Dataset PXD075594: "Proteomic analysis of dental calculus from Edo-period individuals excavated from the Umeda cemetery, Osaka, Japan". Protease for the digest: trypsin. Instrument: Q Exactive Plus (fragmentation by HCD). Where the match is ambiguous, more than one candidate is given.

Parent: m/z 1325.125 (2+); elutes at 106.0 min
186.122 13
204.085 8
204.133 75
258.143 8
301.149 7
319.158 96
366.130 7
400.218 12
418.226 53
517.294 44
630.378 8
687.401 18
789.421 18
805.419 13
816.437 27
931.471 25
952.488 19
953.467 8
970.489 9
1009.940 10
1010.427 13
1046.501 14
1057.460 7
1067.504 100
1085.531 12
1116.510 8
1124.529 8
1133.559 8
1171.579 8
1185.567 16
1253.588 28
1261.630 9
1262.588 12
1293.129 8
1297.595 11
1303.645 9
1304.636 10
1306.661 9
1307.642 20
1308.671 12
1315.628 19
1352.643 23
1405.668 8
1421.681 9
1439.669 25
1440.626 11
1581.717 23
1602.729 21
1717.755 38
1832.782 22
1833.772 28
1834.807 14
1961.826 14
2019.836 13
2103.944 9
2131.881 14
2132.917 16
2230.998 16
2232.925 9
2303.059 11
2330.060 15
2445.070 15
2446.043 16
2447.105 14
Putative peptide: YDSILGRFDGEVSYDDEGIVVDGK picked at isotope +1 (very likely, 90%)
Modified residues: none
Theoretical neutral mass: 2647.2290 Da
Share of listed intensity explained: 70%
Stretches of unproven order: Y1-D2, I4-R7, G23-K24
Assignments:
- 204.133: y2 +GK
- 319.158: y3 +D
- 418.226: y4 +V
- 517.294: y5 +V
- 630.378: y6 +I
- 687.401: y7 +G
- 816.437: y8 +E
- 931.471: y9 +D
- 1046.501: y10 +D
- 1581.717: y15
- 1185.567: y22 2+
- 366.130: b3 +YDS
- 805.419: b7
- 952.488: b8 +F
- 1067.504: b9 +D
- 1124.529: b10 +G
- 1253.588: b11 +E
- 1352.643: b12 +V
- 1439.669: b13 +S
- 1602.729: b14 +Y
- 1717.755: b15 +D
- 1832.782: b16 +D
- 1961.826: b17 +E
- 1009.940: b18 2+ +G
- 2230.998: b20 +IV
- 2330.060: b21 +V
- 2445.070: b22 +D
- 186.122: y2-H2O
- 301.149: y3-H2O
- 400.218: y4-H2O
- 1057.460: b19-H2O 2+
- 1833.772: b16 isotope